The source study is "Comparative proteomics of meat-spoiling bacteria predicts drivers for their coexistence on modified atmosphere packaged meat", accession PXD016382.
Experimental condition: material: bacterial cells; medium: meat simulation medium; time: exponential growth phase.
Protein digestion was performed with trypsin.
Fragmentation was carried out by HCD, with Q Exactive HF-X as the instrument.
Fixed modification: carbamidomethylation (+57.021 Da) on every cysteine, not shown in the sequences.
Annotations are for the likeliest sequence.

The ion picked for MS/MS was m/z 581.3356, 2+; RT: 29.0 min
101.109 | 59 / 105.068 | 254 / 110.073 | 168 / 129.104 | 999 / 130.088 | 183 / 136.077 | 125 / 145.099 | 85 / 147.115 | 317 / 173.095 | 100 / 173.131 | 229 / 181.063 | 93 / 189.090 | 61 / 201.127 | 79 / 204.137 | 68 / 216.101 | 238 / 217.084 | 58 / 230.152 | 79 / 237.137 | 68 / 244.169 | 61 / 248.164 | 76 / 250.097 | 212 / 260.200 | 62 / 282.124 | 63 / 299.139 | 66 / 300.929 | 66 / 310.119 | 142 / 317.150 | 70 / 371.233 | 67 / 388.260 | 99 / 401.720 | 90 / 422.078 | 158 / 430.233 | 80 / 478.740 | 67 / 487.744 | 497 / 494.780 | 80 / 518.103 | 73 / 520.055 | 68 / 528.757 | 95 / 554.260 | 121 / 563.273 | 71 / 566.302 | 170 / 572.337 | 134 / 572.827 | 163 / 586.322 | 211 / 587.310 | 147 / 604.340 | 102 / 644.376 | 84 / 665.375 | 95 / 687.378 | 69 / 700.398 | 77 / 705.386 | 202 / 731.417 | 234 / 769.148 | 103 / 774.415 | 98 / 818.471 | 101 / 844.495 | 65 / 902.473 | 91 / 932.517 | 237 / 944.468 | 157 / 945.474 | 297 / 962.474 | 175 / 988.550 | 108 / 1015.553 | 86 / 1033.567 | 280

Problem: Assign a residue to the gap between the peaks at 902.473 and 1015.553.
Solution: The peaks are 113.080 apart, matching leucine or isoleucine (L/I) with residue mass 113.084.

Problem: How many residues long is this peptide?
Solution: Residues: 10.

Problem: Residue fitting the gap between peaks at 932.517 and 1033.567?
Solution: They sit 101.050 apart, and that matches threonine (T) (residue mass 101.048).

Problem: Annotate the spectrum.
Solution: [(147.115, "y1"), (260.200, "y2"), (388.260, "y3"), (604.340, "y5"), (705.386, "y6"), (818.471, "y7"), (932.517, "y8"), (1033.567, "y9"), (230.152, "b2"), (774.415, "b7"), (902.473, "b8"), (1015.553, "b9"), (129.104, "y1-H2O"), (130.088, "y1-NH3"), (371.233, "y3-NH3"), (586.322, "y5-H2O"), (587.310, "y5-NH3"), (687.378, "y6-H2O"), (101.109, "a1"), (572.337, "precursor-H2O++"), (572.827, "precursor-NH3++"), (430.233, "internal TNLT")]

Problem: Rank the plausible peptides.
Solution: KTNLTTDQLK
Confidence: 99%